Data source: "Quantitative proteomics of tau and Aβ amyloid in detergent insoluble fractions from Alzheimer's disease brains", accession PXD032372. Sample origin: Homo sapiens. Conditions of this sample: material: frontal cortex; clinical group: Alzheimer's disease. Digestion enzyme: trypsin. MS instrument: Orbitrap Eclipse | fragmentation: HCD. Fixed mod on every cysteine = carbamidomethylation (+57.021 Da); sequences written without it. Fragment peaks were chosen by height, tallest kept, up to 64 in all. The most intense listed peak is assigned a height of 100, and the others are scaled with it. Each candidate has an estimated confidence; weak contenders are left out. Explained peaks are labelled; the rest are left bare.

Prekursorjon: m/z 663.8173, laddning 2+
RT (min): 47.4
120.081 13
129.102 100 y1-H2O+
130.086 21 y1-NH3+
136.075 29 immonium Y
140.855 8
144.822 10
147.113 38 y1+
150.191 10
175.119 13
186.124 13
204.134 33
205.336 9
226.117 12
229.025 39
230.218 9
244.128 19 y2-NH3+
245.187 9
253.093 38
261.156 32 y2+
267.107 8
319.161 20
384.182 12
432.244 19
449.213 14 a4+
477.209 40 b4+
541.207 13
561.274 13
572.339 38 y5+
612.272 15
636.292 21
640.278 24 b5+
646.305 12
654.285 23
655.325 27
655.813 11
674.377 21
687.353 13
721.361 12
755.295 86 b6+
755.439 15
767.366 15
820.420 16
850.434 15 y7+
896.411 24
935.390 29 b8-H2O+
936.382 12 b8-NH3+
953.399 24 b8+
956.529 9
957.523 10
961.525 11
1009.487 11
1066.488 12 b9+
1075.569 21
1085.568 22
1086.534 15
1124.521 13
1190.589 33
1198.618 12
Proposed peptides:
- [Gln->pyro-Glu]-QVEHYDPTINK | 0.99
PTMs: cyclisation to pyroglutamate on the N-terminus
Precursor error: -3.9 ppm
Intensity explained: 44%
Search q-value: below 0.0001
From protein: Ectoderm-neural cortex protein 1 (ENC1, O14682)
Measured neutral mass: 1325.620 Da
Likely co-fragmented peptide: HDNSSILELDGK, charge 2, m/z 664.33; its peaks: 204.134 [y2+], 253.093 [b2+], 319.161 [y3+], 432.244 [y4+], 654.285 [b6+], 767.366 [b7+], 896.411 [b8+], 961.525 [y9+], 1075.569 [y10+], 1124.521 [b10+], 1190.589 [y11+]